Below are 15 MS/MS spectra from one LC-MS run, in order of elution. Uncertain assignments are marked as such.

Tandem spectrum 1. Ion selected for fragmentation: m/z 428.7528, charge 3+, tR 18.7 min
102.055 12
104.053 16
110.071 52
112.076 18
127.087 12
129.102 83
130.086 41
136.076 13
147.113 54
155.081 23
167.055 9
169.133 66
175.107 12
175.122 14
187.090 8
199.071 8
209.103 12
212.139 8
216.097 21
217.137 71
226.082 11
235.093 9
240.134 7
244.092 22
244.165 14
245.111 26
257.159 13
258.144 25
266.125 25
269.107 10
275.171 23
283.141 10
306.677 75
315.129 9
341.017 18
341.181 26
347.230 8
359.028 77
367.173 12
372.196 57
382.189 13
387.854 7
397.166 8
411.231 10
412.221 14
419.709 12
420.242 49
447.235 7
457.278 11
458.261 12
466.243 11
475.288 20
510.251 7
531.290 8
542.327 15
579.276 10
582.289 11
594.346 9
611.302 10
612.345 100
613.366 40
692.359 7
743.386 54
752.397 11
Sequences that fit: none found

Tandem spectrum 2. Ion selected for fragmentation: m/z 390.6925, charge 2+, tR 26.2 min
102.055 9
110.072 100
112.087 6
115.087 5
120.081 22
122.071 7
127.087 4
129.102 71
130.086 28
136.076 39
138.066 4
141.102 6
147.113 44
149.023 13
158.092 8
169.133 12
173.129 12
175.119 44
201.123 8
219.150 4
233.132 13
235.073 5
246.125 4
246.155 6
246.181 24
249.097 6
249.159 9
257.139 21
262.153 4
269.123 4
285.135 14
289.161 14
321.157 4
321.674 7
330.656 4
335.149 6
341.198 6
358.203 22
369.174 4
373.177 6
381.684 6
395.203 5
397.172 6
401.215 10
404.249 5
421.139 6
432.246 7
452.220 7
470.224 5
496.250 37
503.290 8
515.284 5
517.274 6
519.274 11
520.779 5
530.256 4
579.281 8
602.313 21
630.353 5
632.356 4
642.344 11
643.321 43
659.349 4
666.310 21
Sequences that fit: not identified

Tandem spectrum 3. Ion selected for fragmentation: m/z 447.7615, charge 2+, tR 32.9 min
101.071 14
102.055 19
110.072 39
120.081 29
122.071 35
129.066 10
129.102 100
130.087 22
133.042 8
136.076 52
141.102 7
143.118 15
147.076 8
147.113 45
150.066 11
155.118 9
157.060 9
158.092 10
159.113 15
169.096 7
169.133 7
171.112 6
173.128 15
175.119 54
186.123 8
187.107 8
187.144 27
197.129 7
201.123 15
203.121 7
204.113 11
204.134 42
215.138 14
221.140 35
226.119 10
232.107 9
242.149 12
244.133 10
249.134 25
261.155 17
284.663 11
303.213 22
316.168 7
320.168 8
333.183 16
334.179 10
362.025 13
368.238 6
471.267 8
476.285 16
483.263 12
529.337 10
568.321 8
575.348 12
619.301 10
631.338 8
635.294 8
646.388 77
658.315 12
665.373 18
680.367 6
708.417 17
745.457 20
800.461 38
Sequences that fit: unknown

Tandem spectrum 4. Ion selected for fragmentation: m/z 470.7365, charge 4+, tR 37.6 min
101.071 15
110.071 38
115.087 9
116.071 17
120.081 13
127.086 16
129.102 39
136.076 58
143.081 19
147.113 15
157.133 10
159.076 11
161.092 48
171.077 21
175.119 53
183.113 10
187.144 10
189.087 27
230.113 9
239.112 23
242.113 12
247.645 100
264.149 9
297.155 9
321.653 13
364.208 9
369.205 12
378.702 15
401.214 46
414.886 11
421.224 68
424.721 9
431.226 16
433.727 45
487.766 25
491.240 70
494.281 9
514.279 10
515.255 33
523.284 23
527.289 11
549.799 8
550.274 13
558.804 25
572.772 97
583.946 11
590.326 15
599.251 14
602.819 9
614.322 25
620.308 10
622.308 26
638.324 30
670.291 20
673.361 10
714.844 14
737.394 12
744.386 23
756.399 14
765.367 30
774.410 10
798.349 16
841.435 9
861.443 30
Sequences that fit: not identified
Seems to contain ions of: AFHNEAQVNPER, 3+, precursor 471.23. Ions: y1 = 175.119 | y3 = 401.214 | y4 = 515.255 | y5 = 614.322 | b6 = 670.291 | b7 = 798.349

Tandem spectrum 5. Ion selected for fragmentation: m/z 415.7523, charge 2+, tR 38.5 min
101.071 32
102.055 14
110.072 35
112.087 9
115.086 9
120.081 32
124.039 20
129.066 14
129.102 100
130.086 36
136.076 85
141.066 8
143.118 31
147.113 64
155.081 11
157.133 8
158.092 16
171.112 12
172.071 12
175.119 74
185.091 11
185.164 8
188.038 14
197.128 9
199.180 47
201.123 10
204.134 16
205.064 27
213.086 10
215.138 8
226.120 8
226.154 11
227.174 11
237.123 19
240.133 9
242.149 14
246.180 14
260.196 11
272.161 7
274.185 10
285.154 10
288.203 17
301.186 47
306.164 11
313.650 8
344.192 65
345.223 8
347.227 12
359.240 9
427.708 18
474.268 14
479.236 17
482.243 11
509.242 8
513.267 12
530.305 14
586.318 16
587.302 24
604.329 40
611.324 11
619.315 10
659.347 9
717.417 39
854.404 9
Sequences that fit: not identified

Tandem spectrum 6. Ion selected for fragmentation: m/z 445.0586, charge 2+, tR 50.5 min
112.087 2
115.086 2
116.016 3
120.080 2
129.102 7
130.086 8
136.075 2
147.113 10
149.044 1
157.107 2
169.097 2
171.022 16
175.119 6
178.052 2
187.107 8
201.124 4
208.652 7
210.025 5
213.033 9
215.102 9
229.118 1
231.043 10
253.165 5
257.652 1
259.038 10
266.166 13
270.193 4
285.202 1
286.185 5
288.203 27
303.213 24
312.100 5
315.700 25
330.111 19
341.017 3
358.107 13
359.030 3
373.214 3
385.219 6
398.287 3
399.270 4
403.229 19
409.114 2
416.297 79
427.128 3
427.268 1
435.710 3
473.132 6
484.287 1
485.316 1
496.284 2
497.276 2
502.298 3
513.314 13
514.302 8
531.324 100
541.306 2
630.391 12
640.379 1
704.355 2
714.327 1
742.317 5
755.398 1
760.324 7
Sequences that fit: none found

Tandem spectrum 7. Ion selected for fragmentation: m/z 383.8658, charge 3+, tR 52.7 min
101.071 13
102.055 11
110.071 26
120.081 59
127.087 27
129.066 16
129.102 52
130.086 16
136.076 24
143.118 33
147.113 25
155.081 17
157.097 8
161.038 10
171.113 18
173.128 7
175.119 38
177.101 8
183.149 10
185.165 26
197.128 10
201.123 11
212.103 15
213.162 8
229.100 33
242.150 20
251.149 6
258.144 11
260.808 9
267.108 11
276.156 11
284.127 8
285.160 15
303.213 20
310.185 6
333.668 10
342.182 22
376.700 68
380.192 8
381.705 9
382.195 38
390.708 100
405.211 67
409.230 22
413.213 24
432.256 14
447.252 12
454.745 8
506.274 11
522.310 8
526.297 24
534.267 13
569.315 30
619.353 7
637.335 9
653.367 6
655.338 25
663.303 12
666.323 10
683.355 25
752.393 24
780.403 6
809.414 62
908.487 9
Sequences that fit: unknown
Seems to contain ions of: AGLVGPELHEK, 3+, precursor 383.88. Ions: b2 = 129.066 | y1 = 147.113 | b3 = 242.150 | y2 = 276.156 | y3 = 413.213 | y4 = 526.297 | y5 = 655.338 | y6 = 752.393 | y7 = 809.414 | y8 = 908.487

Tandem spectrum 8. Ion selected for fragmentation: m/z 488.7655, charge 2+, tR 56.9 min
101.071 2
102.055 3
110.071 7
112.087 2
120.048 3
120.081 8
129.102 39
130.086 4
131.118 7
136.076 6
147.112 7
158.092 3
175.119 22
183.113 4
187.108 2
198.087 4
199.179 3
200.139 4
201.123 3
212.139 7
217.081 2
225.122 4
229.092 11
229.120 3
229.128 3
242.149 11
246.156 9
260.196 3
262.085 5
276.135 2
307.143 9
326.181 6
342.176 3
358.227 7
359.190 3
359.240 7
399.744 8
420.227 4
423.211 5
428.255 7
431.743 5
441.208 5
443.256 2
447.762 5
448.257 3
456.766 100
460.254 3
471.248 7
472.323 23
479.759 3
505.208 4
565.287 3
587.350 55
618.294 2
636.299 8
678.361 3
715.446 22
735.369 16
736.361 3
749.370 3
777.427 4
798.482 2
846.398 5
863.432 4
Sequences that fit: none found

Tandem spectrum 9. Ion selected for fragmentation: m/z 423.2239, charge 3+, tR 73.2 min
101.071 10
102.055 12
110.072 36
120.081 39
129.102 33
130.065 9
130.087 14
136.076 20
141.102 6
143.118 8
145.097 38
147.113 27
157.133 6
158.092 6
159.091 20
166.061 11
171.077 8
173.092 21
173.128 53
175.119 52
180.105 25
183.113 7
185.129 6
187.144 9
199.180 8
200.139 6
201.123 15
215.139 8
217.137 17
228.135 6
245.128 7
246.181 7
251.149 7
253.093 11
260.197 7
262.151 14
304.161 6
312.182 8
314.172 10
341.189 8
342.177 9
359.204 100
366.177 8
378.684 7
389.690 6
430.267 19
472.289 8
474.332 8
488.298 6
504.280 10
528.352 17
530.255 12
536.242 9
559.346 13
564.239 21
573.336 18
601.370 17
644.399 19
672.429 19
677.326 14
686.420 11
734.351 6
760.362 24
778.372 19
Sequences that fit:
* ESIDHLTIPSR: 85%
Matched intensity: 36%
Stretches of unproven order: E1-H5
Fragment matches: y1 = 175.119 | y2 = 262.151 | y3 = 359.204 | y3^2 = 180.105 | y4 = 472.289 | y5 = 573.336 | y6 = 686.420 | y1-NH3 = 158.092 | y3-NH3 = 342.177 | y4-NH3^2 = 228.135 | b5-H2O = 564.239 | b6-H2O = 677.326 | b7-H2O = 778.372 | b7-H2O^2 = 389.690 | a1 = 102.055 | int. IDH = 366.177 | Imm-H = 110.072

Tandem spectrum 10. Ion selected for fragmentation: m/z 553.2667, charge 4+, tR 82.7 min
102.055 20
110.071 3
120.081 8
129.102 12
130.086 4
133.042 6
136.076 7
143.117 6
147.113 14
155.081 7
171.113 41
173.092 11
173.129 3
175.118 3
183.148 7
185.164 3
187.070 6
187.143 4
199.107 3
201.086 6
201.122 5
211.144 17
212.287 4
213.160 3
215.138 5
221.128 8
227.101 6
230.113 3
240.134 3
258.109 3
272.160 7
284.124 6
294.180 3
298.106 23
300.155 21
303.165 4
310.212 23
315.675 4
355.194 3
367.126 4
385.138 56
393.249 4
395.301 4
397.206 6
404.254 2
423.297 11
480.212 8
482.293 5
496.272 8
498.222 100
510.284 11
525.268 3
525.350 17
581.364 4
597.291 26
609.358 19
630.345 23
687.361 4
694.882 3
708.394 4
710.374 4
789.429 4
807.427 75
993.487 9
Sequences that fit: no peptide assigned

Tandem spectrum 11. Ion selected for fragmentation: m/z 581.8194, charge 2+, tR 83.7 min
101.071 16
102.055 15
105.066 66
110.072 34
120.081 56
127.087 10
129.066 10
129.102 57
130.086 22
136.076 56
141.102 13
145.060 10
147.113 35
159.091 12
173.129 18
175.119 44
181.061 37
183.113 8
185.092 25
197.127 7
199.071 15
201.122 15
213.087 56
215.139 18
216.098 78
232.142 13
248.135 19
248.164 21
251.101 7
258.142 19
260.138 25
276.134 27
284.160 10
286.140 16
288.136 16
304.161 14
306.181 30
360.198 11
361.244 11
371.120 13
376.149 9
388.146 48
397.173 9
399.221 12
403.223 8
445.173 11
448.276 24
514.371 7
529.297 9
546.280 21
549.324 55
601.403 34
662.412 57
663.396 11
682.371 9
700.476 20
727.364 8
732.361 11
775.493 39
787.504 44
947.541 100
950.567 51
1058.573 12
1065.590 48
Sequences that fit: unidentified

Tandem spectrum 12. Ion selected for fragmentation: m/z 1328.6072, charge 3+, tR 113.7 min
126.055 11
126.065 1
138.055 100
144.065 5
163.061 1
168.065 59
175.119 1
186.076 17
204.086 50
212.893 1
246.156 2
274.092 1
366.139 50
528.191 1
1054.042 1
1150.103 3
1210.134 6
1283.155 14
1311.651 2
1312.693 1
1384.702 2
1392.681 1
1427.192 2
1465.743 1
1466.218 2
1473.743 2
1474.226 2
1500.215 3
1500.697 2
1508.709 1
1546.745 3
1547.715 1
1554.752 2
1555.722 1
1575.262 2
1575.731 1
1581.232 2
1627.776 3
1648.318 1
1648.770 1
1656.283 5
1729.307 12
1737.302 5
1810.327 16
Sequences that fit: no peptide assigned

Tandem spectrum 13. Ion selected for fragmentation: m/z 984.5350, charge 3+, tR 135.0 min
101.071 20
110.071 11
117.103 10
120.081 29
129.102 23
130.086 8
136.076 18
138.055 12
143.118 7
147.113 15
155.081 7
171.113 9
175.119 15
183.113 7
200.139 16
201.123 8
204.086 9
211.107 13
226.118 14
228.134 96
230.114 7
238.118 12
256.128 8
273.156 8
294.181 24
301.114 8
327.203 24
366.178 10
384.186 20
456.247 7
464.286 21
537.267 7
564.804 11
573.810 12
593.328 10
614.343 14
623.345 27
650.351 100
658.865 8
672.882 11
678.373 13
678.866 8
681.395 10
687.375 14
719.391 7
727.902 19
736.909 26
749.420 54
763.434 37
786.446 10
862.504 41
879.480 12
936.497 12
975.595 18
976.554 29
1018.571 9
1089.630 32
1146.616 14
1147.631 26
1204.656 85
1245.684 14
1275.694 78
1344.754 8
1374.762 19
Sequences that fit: unknown

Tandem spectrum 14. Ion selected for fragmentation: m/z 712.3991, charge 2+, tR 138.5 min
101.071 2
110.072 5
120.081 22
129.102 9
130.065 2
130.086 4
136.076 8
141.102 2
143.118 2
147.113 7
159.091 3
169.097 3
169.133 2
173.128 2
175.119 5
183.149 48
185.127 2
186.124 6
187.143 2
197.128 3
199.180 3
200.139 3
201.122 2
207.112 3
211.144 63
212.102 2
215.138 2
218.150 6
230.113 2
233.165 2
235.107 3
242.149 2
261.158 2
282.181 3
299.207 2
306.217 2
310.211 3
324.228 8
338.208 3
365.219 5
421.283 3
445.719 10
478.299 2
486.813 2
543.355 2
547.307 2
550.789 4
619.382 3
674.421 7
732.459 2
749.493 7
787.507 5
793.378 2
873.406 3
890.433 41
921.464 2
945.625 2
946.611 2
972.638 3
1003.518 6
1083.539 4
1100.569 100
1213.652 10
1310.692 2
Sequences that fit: not identified

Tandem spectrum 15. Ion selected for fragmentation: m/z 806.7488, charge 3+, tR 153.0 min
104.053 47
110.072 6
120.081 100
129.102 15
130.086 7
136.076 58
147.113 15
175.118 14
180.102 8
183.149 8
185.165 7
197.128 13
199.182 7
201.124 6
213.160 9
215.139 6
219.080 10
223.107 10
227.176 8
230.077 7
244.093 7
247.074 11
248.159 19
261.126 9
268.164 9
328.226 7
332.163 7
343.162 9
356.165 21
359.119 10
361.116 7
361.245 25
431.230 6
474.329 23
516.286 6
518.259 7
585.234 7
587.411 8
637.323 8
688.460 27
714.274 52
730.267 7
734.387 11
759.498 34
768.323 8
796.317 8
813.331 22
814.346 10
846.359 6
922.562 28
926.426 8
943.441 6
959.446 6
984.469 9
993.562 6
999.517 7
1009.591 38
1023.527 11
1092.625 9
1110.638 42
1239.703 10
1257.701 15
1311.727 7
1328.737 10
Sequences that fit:
* QLMDNEVLM(+15.99)AFTSYATIILTK: 99%
Matched intensity: 80%
Stretches of unproven order: Q1-M3, D4-M9
Fragment matches: y1 = 147.113 | y2 = 248.159 | y3 = 361.245 | y4 = 474.329 | y5 = 587.411 | y6 = 688.460 | y7 = 759.498 | y8 = 922.562 | y9 = 1009.591 | y10 = 1110.638 | y11 = 1257.701 | y12 = 1328.737 | y18^2 = 1023.527 | y1-H2O = 129.102 | y1-NH3 = 130.086 | y10-H2O = 1092.625 | y11-H2O = 1239.703 | y12-NH3 = 1311.727 | b3-NH3 = 356.165 | b5-NH3 = 585.234 | b6-NH3 = 714.274 | b8-NH3 = 926.426 | int. VL-CO = 185.165 | int. TI-H2O = 197.128 | int. II-CO = 199.182 | int. VL = 213.160 | int. TI = 215.139 | int. M(+15.99)A = 219.080 | int. II = 227.176 | int. DN = 230.077 | int. NE = 244.093 | int. MD = 247.074 | int. LM(+15.99) = 261.126 | int. LM(+15.99)A = 332.163 | int. NEV = 343.162 | int. DNE = 359.119 | int. MDN = 361.116 | int. VLM(+15.99)A = 431.230 | Imm-M = 104.053 | Imm-F = 120.081 | Imm-Y = 136.076

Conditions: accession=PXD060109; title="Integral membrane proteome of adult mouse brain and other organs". The sample was prepared from Mus musculus. The sample: genotype: wild type; material: lung; extract: integral membrane fraction (carbonate-extracted); time: adult. For digestion, trypsin was used.